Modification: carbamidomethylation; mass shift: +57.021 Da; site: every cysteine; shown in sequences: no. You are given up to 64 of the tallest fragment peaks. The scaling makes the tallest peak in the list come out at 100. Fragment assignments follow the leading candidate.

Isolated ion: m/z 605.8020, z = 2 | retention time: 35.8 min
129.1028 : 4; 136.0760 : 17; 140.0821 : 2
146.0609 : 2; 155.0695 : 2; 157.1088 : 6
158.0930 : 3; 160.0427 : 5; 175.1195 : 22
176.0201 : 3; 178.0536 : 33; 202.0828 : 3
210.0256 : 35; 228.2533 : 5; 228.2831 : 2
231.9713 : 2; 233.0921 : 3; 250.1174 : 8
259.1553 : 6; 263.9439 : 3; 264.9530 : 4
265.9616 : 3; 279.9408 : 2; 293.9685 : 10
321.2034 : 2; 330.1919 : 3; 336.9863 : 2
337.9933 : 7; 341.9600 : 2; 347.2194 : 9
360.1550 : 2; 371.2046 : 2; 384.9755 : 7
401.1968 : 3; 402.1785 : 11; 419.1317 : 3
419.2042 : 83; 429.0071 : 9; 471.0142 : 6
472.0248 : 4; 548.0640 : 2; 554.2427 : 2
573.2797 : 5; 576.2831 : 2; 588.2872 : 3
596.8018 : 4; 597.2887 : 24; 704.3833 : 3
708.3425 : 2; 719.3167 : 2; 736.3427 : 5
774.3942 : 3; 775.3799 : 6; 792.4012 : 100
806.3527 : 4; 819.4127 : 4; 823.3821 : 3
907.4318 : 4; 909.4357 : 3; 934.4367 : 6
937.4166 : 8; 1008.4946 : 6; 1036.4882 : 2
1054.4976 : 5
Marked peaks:
- 175.1195: y(1)
- 792.4012: y(7)
- 907.4318: y(8)
- 1054.4976: y(9)
- 419.2042: b(3)
- 573.2797: b(5)
- 736.3427: b(6)
- 823.3821: b(7)
- 937.4166: b(8)
- 1036.4882: b(9)
- 157.1088: y(1)-H2O
- 158.0930: y(1)-NH3
- 371.2046: y(3)-NH3
- 774.3942: y(7)-H2O
- 775.3799: y(7)-NH3
- 401.1968: b(3)-H2O
- 402.1785: b(3)-NH3
- 719.3167: b(6)-NH3
- 806.3527: b(7)-NH3
- 1008.4946: a(9)
- 596.8018: precursor-H2O²⁺
- 597.2887: precursor-NH3²⁺
- 202.0828: internal-SN
- 360.1550: internal-FDP
- 136.0760: Y immonium
Ranking: {"RFDPGYSNVR": "99%"}
PTMs: none
Precursor mass error: +0.3 ppm
Matched intensity: 61%
Bond coverage: 8 of 9
Observed mass: 1209.589 Da
Residues whose order the peaks leave open: P4-G5

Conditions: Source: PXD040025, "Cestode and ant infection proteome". The analysed material came from Temnothorax nylanderi. Proteins were proteolysed with trypsin. MS2 spectra: HCD, acquired on Q Exactive HF.